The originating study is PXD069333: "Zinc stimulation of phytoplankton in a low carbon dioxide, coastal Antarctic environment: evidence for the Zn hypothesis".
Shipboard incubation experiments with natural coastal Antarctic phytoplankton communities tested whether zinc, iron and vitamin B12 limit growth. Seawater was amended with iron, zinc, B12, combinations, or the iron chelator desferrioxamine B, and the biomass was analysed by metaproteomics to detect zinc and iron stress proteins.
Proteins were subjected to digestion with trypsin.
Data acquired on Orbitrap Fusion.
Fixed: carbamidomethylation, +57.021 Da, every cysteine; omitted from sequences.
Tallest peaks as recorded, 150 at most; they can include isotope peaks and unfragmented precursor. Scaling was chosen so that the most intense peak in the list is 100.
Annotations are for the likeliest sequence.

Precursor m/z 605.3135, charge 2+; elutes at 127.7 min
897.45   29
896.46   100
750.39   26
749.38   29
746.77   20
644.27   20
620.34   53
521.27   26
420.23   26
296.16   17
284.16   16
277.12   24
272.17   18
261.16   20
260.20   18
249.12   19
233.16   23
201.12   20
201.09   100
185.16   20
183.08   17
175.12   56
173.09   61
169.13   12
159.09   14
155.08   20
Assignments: 173.09 (a2), 183.08 (b2-H2O), 201.09 (b2), 201.12 (internal VT), 233.16 (internal IF-CO), 249.12 (internal FE-CO), 260.20 (y2), 261.16 (internal IF), 277.12 (internal FE), 296.16 (b3-H2O), 420.23 (y3), 521.27 (y4), 620.34 (y5), 749.38 (y6), 896.46 (y7)
Best candidate: EAIFEVTCLK
Assignment confidence: firm
Mods: only the fixed ones; Chemical formula: C54H88N12O17S; Calculated monoisotopic mass: 1208.6111 Da; Mass error: +1.1 ppm; Matched intensity: 69%; Bonds covered: 7 of 9